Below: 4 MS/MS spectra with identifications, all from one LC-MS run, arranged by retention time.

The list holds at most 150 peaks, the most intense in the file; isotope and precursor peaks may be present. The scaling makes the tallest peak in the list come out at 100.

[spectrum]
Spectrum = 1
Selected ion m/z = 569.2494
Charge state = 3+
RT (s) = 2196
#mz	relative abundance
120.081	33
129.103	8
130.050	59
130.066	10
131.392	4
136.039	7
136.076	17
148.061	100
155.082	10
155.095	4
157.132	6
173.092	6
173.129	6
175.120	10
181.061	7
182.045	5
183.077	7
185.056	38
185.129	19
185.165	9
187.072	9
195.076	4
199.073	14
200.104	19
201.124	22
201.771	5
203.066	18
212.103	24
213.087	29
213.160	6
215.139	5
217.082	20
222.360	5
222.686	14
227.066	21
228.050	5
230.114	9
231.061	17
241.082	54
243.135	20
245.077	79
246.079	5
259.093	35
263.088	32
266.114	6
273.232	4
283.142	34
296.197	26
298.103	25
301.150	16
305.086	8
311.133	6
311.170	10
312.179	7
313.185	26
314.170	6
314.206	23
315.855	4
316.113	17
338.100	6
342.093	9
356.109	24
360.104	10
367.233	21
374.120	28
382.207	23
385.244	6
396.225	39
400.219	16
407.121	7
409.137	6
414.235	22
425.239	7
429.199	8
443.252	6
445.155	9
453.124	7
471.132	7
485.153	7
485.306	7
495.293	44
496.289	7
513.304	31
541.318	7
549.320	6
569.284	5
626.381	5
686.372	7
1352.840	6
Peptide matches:
1) IAQTVIEADEEEDDE | 0.99
Modified residues: none; Elemental formula: C69H108N16O34; Share of listed intensity explained: 50%; Neutral mass: 1704.726 Da; Order taken from the database: I1-A2, E7-D13
Matched peaks: y1 = 148.061, y2-H2O = 245.077, y1-H2O = 130.050, b5-H2O = 495.293, b4-H2O = 396.225, internal-AQT-H2O = 283.142, y2 = 263.088, b5 = 513.304, internal-DEE = 374.120, internal-TVI-H2O = 296.197, b3 = 313.185, internal-EAD-H2O = 298.103, internal-DEE-H2O = 356.109, internal-TVI = 314.206, b4 = 414.235, b2 = 185.129, internal-EAD = 316.113, internal-AQT = 301.150, internal-AQTV = 400.219, y3-H2O = 360.104, internal-EADE = 445.155, internal-IEAD = 429.199, a5 = 485.306, a2 = 157.132, internal-IEA = 314.170, internal-TVIE = 443.252, b6 = 626.381, y2-H2O 13C = 246.079

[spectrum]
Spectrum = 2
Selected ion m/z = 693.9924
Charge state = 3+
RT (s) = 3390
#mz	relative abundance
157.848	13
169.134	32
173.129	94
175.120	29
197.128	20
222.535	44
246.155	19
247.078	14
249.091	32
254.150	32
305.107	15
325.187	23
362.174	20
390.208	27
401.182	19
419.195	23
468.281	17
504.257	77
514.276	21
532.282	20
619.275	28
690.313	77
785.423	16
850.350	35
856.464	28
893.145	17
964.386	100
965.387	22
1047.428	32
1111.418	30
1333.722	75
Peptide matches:
1) M(+15.99)TLGLPVGAIM(+15.99)NC(+57.02)ADNSGAR | 0.99
Modified residues: oxidation on M1, oxidation on M11 and carbamidomethylation on C13; Elemental formula: C83H142N26O30S3; Share of listed intensity explained: 74%; Neutral mass: 2078.955 Da; Order taken from the database: M1-T2, P6-G8, S17-G18
Matched peaks: y9 = 964.386, y5 = 504.257, y7 = 690.313, y8 = 850.350, internal-PVG = 254.150, b2 = 249.091, internal-PV-CO = 169.134, y10-CH4SO = 1047.428, y10 = 1111.418, y1 = 175.120, y6 = 619.275, b9 = 856.464, y4 = 390.208, internal-PVGA = 325.187, b4 = 419.195, y9 13C = 965.387, b5-H2O = 514.276, b3 = 362.174, b5 = 532.282, internal-PV = 197.128, b4-H2O = 401.182, y2 = 246.155, b5-CH4SO = 468.281, b8 = 785.423

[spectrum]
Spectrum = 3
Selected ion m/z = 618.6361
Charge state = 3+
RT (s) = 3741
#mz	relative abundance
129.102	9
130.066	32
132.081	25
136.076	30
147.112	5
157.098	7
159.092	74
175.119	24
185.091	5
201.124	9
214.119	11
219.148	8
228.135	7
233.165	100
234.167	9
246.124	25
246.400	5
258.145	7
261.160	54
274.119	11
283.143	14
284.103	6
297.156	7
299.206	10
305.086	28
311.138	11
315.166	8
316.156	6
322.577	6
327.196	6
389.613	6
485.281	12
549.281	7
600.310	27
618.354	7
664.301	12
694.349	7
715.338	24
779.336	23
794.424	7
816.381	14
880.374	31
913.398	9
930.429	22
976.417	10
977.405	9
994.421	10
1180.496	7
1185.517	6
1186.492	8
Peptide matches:
1) LFVGGLSWNTDDNM(+15.99)LR | 0.99
Modified residues: oxidation on M14; Elemental formula: C81H124N22O26S; Share of listed intensity explained: 69%; Neutral mass: 1852.886 Da; Order taken from the database: L1-F2, V3-S7, N13-L15
Matched peaks: a2 = 233.165, Imm-W = 159.092, b2 = 261.160, y7 = 880.374, y5-CH4SO = 600.310, internal-SW-CO = 246.124, y1 = 175.119, y6-CH4SO = 715.338, y6 = 779.336, y8-CH4SO = 930.429, y7-CH4SO = 816.381, y4-CH4SO = 485.281, y5 = 664.301, internal-VGG = 214.119, internal-SW = 274.119, y8-H2O = 976.417, y8 = 994.421, internal-LS = 201.124, y8-NH3 = 977.405, a2 13C = 234.167, internal-VG-CO = 129.102, internal-GGLS = 315.166, internal-GGL = 228.135, internal-VG = 157.098, y9 = 1180.496, y4 = 549.281, internal-GLS = 258.145

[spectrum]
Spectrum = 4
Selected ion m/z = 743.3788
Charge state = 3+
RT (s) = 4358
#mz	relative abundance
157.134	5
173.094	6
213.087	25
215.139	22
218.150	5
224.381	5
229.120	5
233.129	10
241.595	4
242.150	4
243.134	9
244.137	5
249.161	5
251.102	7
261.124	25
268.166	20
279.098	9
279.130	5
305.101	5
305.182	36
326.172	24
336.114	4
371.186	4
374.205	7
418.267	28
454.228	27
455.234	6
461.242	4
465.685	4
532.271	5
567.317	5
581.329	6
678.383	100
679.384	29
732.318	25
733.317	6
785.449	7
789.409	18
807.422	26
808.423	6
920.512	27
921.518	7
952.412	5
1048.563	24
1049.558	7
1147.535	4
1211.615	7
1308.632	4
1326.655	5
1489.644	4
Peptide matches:
1) ATLPDLQYDYGALEPYISAK | 0.99
Modified residues: none; Elemental formula: C103H154N22O33; Share of listed intensity explained: 88%; Neutral mass: 2227.115 Da; Order taken from the database: A1-T2, L3-Y8, G11-A12, A19-K20
Matched peaks: y6 = 678.383, y3 = 305.182, y6 13C = 679.384, y4 = 418.267, y8 = 920.512, internal-PDLQ = 454.228, y7 = 807.422, internal-PD = 213.087, internal-PY = 261.124, internal-PDLQYD = 732.318, internal-LPD = 326.172, y10 = 1048.563, internal-TL = 215.139, b3-H2O = 268.166, y7-H2O = 789.409, internal-PY-CO = 233.129, internal-YD = 279.098, internal-LE = 243.134, y10 13C = 1049.558, internal-YD-CO = 251.102, internal-PYI = 374.205, y8 13C = 921.518, y11 = 1211.615, y7 13C = 808.423, internal-PDLQYD 13C = 733.317, b2 = 173.094, internal-PDLQ 13C = 455.234, y5 = 581.329, y2 = 218.150, y12 = 1326.655, internal-DL = 229.120, internal-PYIS = 461.242, internal-LQ = 242.150, b12 = 1308.632

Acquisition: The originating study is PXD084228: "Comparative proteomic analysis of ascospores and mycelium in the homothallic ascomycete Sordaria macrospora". Sample source (organism): Sordaria macrospora. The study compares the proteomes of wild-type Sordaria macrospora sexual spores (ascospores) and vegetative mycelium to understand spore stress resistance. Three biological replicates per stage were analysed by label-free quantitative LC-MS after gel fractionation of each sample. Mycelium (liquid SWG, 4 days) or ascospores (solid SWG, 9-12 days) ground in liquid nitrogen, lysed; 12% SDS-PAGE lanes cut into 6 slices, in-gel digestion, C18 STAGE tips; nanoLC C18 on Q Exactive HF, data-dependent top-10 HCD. Protease: trypsin. Run on Q Exactive HF, fragmented with HCD.